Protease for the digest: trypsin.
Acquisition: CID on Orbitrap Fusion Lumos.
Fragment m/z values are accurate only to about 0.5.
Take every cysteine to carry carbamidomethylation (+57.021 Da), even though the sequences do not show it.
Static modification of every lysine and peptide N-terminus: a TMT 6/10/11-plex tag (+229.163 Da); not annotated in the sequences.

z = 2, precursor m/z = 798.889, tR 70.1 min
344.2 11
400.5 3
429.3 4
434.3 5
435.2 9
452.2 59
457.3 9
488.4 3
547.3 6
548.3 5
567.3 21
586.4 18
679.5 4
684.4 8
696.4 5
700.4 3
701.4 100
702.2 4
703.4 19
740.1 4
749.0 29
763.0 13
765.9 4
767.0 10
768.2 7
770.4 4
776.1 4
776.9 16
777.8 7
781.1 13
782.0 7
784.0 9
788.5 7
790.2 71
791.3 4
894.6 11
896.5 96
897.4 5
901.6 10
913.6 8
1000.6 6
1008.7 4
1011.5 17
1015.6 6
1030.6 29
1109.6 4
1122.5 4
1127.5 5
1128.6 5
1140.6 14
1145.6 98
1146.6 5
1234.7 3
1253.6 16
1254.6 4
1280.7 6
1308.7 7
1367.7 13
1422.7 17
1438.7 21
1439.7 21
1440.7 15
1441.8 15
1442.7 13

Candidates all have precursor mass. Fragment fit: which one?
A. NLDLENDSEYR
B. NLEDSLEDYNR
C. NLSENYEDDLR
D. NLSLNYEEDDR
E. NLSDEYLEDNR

Option B. Series b and y, matched ions: 5 for A, 17 for B, 5 for C, 5 for D and 7 for E.

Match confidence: 0.99
Peaks accounted for: 452.2 y3, 567.3 y4, 696.4 y5, 896.5 y7, 1011.5 y8, 1140.6 y9, 1253.6 y10, 344.2 b1, 457.3 b2, 586.4 b3, 701.4 b4, 788.5 b5, 901.6 b6, 1030.6 b7, 1145.6 b8, 1308.7 b9, 1422.7 b10, 434.3 y3-H2O, 435.2 y3-NH3, 1122.5 y9-H2O, 684.4 b4-NH3, 770.4 b5-H2O, 1128.6 b8-NH3, 429.3 a2, 1280.7 a9, 790.2 prec-H2O 2+, 897.4 y7 isotope, 1146.6 b8 isotope, 1254.6 y10 isotope